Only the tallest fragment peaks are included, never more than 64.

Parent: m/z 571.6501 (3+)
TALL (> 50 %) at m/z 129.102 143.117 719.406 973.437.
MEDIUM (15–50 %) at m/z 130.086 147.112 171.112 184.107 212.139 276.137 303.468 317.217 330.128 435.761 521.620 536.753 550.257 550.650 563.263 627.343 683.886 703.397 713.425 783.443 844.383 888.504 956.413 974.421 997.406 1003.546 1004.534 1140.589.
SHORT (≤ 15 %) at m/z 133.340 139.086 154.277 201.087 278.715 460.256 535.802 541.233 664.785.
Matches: {"M(ox)KAIIHDGKSGIEGLK": "99%"}
Mods: oxidation on M1
Chemical formula: C74H129N21O23S
Calculated mass: 1711.9291 Da
Share of listed intensity explained: 44%
Cleavages seen: 10 of 15
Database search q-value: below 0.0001
Measured neutral mass: 1711.928 Da
Order not shown by the fragments: G8-K9, S10-E13, G14-L15
Explained peaks:
129.10 y1-H2O
130.09 y1-NH3
147.11 y1
212.14 b2-CH4SO
276.14 b2
317.22 y3
460.26 b4
627.34 y12++
683.89 y13++
703.40 y7
719.41 y14++
783.44 y15++
888.50 y9
1003.55 y10
1140.59 y11

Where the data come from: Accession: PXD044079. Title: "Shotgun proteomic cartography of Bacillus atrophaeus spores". Taxon: Bacillus atrophaeus ATCC 9372. Sample conditions: strain: ATCC 9372; material: spores; extract: SDS-PAGE single band, trypsin digest. Proteolysis was carried out with trypsin. The instrument was Q Exactive HF.